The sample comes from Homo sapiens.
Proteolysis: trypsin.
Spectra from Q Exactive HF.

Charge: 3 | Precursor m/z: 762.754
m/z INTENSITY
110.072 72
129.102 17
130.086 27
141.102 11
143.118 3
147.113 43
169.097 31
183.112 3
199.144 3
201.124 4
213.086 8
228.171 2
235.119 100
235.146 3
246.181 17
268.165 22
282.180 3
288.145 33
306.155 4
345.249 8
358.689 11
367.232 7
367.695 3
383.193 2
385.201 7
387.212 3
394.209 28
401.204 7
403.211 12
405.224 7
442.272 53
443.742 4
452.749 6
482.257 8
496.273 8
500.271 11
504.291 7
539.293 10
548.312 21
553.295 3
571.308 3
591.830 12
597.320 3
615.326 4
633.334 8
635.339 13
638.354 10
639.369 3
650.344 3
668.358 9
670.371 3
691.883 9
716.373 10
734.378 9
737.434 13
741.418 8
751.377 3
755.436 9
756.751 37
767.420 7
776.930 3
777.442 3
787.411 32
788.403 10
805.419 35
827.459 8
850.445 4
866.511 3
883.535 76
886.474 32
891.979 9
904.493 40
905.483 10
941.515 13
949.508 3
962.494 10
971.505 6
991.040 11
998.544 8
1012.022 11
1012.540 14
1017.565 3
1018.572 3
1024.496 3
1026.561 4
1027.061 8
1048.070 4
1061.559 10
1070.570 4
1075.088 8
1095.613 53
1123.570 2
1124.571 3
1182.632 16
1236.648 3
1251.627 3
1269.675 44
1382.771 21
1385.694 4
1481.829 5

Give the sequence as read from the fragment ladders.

For precursor m/z 762.754 and charge 3+: neutral mass 2285.240 Da.

y ladder, read from the C-terminal end, beginning with water plus a proton (19.018):
y1 147.113: +128.095 = K
y2 246.181: +99.068 = V
y3 345.249: +99.068 = V
y? 883.535: +538.286 = a gap, left open
y? 998.544: +115.009 = D
y? 1095.613: +97.069 = P
y? 1182.632: +87.019 = S
y? 1269.675: +87.043 = S
y? 1382.771: +113.096 = L/I
y? 1481.829: +99.058 = V
End of the y ladder to MH+: 804.42 = a gap, left open

From a start of one proton (1.007), the b ions read from the N-terminal end:
b2 235.119: +234.112 = a gap that fits A + Y, or F + S, or H + P (order open)
b3 306.155: +71.036 = A
b4 405.224: +99.069 = V
b5 504.291: +99.067 = V
b6 633.334: +129.043 = E
b7 734.378: +101.044 = T
b8 805.419: +71.041 = A
b9 904.493: +99.074 = V
b10 1017.565: +113.072 = L/I

Together the steps give [234.112 Da]AVVETAVLSSPD[538.286 Da]VVK, with each open stretch written as its mass. Leu and Ile weigh the same, so both are written L.

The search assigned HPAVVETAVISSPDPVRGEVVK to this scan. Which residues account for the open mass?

HP weighs 234.112, for the gap of 234.112.
PVRGE weighs 538.286, for the gap of 538.286.
Peptide mass: 2285.238 Da (calculated).

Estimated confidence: 0.99
Identified fragments: y1 +K 147.113, y2 +V 246.181, y3 +V 345.249, y8 883.535, y8 2+ 442.272, y9 +D 998.544, y10 +P 1095.613, y10 2+ 548.312, y11 +S 1182.632, y11 2+ 591.830, y12 +S 1269.675, y12 2+ 635.339, y13 +I 1382.771, y13 2+ 691.883, y14 +V 1481.829, y14 2+ 741.418, y15 2+ +A 776.930, y16 2+ +T 827.459, y17 2+ +E 891.979, y18 2+ +V 941.515, y19 2+ +V 991.040, y20 2+ +A 1026.561, y21 2+ +P 1075.088, b2 +HP 235.119, b3 +A 306.155, b4 +V 405.224, b5 +V 504.291, b6 +E 633.334, b7 +T 734.378, b7 2+ 367.695, b8 +A 805.419, b8 2+ 403.211, b9 +V 904.493, b9 2+ 452.749, b10 +I 1017.565, b19 2+ 971.505, b21 2+ +VV 1070.570, y1-H2O 129.102, y1-NH3 130.086, y2-H2O 228.171, y8-NH3 866.511, b3-H2O 288.145, b4-H2O 387.212, b6-H2O 615.326, b7-H2O 716.373, b7-H2O 2+ 358.689, b8-H2O 787.411, b8-H2O 2+ 394.209, b9-H2O 886.474, b9-H2O 2+ 443.742, b14-H2O 1385.694, b19-H2O 2+ 962.494, b20-H2O 2+ 1012.022, b20-NH3 2+ 1012.540, b21-H2O 2+ 1061.559, precursor-H2O 3+ 756.751, internal PA-CO 141.102, internal PA 169.097, internal IS-H2O 183.112, internal VV 199.144, internal IS 201.124, internal PD 213.086, internal PAV 268.165, internal PAVV 367.232, internal VETA 401.204, internal PAVVE 496.273, internal PVRGE 539.293, internal PAVVET 597.320, immonium H 110.072, b10 iso1 1018.572, y20 2+ iso1 1027.061